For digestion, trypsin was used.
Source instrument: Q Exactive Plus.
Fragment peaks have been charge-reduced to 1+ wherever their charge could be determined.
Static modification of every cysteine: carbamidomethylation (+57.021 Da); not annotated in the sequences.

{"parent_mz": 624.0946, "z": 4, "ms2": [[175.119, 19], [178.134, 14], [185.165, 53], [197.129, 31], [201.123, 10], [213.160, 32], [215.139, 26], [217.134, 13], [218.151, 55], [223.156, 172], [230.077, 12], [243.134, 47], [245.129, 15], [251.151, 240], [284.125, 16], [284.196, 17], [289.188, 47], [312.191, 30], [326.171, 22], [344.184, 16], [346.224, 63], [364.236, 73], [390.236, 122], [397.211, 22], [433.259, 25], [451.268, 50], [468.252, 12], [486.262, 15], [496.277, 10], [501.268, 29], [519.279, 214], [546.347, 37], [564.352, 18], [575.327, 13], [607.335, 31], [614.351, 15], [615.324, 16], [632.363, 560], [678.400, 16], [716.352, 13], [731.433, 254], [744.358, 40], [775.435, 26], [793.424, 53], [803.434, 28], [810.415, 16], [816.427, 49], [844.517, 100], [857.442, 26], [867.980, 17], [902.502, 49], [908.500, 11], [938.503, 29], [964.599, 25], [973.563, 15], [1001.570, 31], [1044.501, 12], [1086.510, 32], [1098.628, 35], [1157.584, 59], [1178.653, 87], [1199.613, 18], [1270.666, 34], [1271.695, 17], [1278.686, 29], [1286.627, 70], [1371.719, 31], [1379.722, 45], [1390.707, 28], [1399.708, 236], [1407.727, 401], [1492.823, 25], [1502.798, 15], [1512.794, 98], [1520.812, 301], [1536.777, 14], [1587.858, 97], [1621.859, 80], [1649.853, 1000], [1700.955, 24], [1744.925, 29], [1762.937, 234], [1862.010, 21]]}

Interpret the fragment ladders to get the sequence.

Precursor m/z 624.0946 at 4+ works out to 2492.349 Da neutral mass.

y series | from C-terminus | start H2O + H+ (19.018):
y2 218.151: +199.133 = maybe A + K; order not shown
y3 289.188: +71.037 = A
y4 390.236: +101.048 = T
y5 519.279: +129.043 = E
y6 632.363: +113.084 = L/I
y7 731.433: +99.070 = V
y8 844.517: +113.084 = L/I
y9 973.563: +129.046 = E
y ion 1587.858: +614.295 = a stretch that the mass alone does not identify
y ion 1700.955: +113.097 = L/I
Difference between MH+ and the last y ion: 792.40 = a stretch that the mass alone does not identify

b-ion series, N-terminus onward, starting at 1.007 (a proton):
b2 251.151: +250.144 = maybe H + L/I; order not shown
b3 364.236: +113.085 = L/I
b4 451.268: +87.032 = S
b5 564.352: +113.084 = L/I
b6 678.400: +114.048 = N
b7 793.424: +115.024 = D
b ion 1278.686: +485.262 = a stretch that the mass alone does not identify
b ion 1407.727: +129.041 = E
b ion 1520.812: +113.085 = L/I
b ion 1649.853: +129.041 = E
b ion 1762.937: +113.084 = L/I
b ion 1862.010: +99.073 = V

The complement of y 1587.858 lies 372.18 from b 1278.686: a stretch that the mass alone does not identify

Result: {250.144}LSLNDL{372.18}ELELVLETA{199.133}, incomplete where a mass is shown. L stands for leucine or isoleucine, which have the same mass.

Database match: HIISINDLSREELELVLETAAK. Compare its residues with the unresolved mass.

HI weighs 250.143, for the gap of 250.144.
SRE weighs 372.176, for the gap of 372.18.
AK weighs 199.132, for the gap of 199.133.
The peptide's calculated mass is 2492.349 Da.

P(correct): 0.99
Fragment annotation:
b14: 1649.853
y6: 632.363
b12: 1407.727
b13: 1520.812
y7: 731.433
b2: 251.151
b15: 1762.937
y5: 519.279
a2: 223.156
y4: 390.236
y8: 844.517
y14: 1587.858
y21++: 1178.653
a14: 1621.859
b3: 364.236
b3-H2O: 346.224
y2: 218.151
LV-CO internal: 185.165
b7: 793.424
b4: 451.268
b14-H2O++: 816.427
y3: 289.188
EL internal: 243.134
b5-H2O: 546.347
LV internal: 213.160
b11: 1278.686
y5-H2O: 501.268
b15-H2O: 1744.925
b12-NH3: 1390.707
EL-CO internal: 215.139
a13: 1492.823
b4-H2O: 433.259
y15: 1700.955
LET-H2O internal: 326.171
b7++: 397.211
b16: 1862.010
b5: 564.352
b6: 678.400
LET internal: 344.184
b13-H2O: 1502.798
y9: 973.563
y6-H2O: 614.351
b10++: 575.327
b4-H2O++: 217.134
ND internal: 230.077
y16++: 908.500
y2-NH3: 201.123